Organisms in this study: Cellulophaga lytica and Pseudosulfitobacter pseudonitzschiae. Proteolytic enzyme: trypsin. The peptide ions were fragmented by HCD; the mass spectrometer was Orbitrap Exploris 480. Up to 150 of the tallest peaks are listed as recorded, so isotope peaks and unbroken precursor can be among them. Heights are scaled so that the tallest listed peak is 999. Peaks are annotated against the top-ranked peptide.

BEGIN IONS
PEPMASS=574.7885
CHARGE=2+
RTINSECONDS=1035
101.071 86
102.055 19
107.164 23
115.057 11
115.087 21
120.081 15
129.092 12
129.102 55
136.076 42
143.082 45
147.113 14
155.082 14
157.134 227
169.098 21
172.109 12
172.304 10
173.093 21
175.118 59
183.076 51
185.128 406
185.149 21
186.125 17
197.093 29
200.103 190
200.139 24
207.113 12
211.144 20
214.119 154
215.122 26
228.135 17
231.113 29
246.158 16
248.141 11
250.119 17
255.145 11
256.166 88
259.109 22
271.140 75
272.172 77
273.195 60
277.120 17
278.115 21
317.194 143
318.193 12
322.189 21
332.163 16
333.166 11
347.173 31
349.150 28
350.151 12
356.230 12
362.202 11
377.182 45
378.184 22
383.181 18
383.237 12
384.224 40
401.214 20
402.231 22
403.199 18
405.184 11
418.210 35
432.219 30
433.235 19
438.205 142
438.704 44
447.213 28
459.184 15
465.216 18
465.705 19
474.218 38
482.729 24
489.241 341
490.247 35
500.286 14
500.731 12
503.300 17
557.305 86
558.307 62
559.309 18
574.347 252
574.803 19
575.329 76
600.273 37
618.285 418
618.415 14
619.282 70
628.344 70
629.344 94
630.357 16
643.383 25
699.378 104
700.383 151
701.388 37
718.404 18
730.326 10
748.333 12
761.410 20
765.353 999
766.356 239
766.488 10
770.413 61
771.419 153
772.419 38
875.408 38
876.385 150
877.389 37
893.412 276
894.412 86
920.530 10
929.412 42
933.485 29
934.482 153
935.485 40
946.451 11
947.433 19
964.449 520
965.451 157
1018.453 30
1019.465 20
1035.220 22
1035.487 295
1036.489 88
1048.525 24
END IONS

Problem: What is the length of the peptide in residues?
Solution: It has 11 residues.

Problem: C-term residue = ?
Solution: That is arginine (R).

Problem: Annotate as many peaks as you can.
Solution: 101.071 is imm Q | 102.055 is imm E | 115.087 is AA-CO internal | 120.081 is imm F | 143.082 is AA internal | 157.134 is a2 | 172.109 is AQ-CO internal | 175.118 is y1 | 185.128 is b2 | 200.103 is AQ internal | 246.158 is y2 | 256.166 is b3 | 259.109 is FE-H2O internal | 271.140 is AAQ internal | 277.120 is FE internal | 317.194 is y3 | 347.173 is AQF internal | 356.230 is a4 | 383.181 is y7++ | 384.224 is b4 | 418.210 is AAQF internal | 432.219 is y4 | 438.205 is y8-H2O++ | 438.704 is y8-H2O++ M+1 | 447.213 is y8++ | 474.218 is y9-NH3++ | 482.729 is y9++ | 489.241 is y5 | 490.247 is y5 M+1 | 600.273 is y6-H2O | 618.285 is y6 | 748.333 is y7-NH3 | 765.353 is y7 | 766.356 is y7 M+1 | 875.408 is y8-H2O | 876.385 is y8-NH3 | 877.389 is y8-NH3 M+1 | 893.412 is y8 | 894.412 is y8 M+1 | 964.449 is y9 | 965.451 is y9 M+1 | 1018.453 is y10-NH3 | 1019.465 is y10-NH3 M+1 | 1035.487 is y10 | 1036.489 is y10 M+1

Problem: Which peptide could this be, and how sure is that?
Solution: IAAQFEGDAAR - 99%

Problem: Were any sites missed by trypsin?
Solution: None present.